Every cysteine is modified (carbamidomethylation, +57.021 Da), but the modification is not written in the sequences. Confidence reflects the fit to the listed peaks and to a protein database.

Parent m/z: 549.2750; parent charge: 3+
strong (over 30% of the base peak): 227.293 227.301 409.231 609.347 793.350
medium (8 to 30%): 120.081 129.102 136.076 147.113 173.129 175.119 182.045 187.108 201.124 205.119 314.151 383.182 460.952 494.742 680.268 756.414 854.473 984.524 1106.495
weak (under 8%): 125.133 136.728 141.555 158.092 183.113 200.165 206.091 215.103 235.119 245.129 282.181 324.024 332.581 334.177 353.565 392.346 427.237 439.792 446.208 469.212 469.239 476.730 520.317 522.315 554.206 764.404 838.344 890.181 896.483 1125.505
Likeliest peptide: DTYHYLPFSLPHR
Match confidence: 0.99
Mods: none | Molecular formula: C78H108N20O20 | Calculated monoisotopic mass: 1644.8049 Da | Cleavages seen: 7 of 12 | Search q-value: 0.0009 | Organism: Homo sapiens | Specificity: one end was not made by the enzyme | Residues the ladder does not order: D1-Y5, P11-H12
Annotated peaks: y1 = 175.119, y3 = 409.231, y3^2 = 205.119, y4 = 522.315, y5 = 609.347, y6 = 756.414, y7^2 = 427.237, b5 = 680.268, b6 = 793.350, y1-NH3 = 158.092, b9-H2O = 1106.495, imm(F) = 120.081, imm(Y) = 136.076

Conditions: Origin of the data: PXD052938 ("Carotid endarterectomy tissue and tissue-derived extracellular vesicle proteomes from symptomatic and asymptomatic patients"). Biological source: Homo sapiens. The proteins underwent trypsin digestion. Which instrument and fragmentation? Orbitrap Exploris 480 and HCD.